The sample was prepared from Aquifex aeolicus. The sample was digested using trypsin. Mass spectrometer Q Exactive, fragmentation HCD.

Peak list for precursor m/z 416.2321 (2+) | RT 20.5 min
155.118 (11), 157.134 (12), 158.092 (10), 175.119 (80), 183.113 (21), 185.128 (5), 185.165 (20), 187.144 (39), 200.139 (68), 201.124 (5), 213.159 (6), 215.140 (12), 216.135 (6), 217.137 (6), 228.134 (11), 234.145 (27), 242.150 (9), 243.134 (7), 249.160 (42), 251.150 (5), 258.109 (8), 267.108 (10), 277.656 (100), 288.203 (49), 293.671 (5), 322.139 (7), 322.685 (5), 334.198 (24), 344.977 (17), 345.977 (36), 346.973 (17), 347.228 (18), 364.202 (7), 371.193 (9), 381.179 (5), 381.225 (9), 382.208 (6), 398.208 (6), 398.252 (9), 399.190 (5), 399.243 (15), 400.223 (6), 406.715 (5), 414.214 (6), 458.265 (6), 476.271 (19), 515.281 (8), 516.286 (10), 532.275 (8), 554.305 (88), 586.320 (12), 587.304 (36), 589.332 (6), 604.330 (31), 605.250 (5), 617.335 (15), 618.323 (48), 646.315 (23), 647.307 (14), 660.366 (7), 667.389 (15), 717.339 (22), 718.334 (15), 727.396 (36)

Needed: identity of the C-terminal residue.
Lysine, symbol K.

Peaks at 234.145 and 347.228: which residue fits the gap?
The separation is 113.083, consistent with leucine or isoleucine (L/I) at residue mass 113.084.

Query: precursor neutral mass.
Take the m/z, subtract 1.00728, multiply what remains by 2, and you get 830.450 Da.

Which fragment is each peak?
  234.145 y2
  347.228 y3
  476.271 y4
  604.330 y5
  228.134 b2
  216.135 y2-H2O
  458.265 y4-H2O
  586.320 y5-H2O
  587.304 y5-NH3
  200.139 a2

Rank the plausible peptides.
NLQEISK [probable, 95%]

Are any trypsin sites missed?
Zero.